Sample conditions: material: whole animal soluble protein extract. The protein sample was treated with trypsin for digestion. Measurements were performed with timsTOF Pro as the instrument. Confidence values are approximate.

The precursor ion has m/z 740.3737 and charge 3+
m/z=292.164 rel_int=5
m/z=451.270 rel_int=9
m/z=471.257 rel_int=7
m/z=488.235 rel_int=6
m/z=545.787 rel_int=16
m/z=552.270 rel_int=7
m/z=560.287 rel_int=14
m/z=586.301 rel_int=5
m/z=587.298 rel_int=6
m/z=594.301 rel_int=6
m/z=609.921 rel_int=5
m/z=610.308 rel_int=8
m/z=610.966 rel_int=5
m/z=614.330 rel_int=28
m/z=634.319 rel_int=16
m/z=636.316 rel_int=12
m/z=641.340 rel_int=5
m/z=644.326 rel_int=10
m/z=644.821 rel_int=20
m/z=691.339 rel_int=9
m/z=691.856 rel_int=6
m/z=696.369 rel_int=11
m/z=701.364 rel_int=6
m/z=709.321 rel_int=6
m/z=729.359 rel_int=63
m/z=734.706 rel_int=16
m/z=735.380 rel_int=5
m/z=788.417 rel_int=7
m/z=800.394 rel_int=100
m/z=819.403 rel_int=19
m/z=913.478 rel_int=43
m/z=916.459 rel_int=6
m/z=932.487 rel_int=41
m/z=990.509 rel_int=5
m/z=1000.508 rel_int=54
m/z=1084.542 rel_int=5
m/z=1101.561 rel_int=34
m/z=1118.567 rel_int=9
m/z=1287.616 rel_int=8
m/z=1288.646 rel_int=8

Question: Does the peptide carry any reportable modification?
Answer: Nope.

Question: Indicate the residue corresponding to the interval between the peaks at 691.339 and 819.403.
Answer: Here the gap is 128.064, a match for glutamine (Q) with its residue mass of 128.059.

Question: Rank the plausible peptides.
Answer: YKDQVGQLWTSLADYYIR (prob. 99%)

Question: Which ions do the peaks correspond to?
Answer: y(3) 451.270; y(4) 614.330; y(5) 729.359; y(6) 800.394; y(7) 913.478; y(8) 1000.508; y(9) 1101.561; y(10) 1287.616; y(10) 2+ 644.326; b(2) 292.164; b(5) 634.319; b(6) 691.339; b(7) 819.403; b(8) 932.487; b(9) 1118.567; b(10) 2+ 610.308; y(9)-NH3 1084.542; y(11)-H2O 2+ 691.856; b(11)-H2O 1288.646; b(11)-H2O 2+ 644.821; b(12)-H2O 2+ 701.364; precursor-NH3 3+ 734.706; int KDQV 471.257